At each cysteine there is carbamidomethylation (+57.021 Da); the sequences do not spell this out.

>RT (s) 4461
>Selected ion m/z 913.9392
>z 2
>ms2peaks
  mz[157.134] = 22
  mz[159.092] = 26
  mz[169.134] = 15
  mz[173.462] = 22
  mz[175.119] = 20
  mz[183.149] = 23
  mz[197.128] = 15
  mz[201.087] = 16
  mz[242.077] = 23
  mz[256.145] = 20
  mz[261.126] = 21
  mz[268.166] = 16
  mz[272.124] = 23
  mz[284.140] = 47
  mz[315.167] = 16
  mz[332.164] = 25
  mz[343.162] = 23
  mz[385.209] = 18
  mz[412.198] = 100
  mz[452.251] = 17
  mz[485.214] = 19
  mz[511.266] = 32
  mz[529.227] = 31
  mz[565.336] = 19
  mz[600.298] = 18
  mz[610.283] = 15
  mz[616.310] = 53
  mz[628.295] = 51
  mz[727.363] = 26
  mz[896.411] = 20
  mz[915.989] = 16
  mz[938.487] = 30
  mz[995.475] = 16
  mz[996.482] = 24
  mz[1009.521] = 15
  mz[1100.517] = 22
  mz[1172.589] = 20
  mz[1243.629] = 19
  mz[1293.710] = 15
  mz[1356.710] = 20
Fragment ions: internal-PWQ 412.198, y5 616.310, b7 628.295, internal-PWQV 511.266, imm W 159.092, b8 727.363, internal-VGGE 343.162, y9 1100.517, internal-PNSW 485.214, a7 600.298, internal-AVP 268.166, y3-H2O 315.167, b7-H2O 610.283
ID: VVGGEDAVPNSWPWQVS (0.60)
Observed mass: 1825.864 Da

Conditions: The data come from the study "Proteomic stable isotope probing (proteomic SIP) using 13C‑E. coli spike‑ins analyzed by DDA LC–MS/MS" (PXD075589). The sample: organism: mouse gut microbiome with Escherichia coli spike-in; material: feces peptides spiked with E. coli peptides; treatment: 13C-labeled E. coli peptide spike-in; dose: 2 atom% 13C. The proteins had been digested by trypsin. Recorded with HCD fragmentation (instrument: Orbitrap Fusion).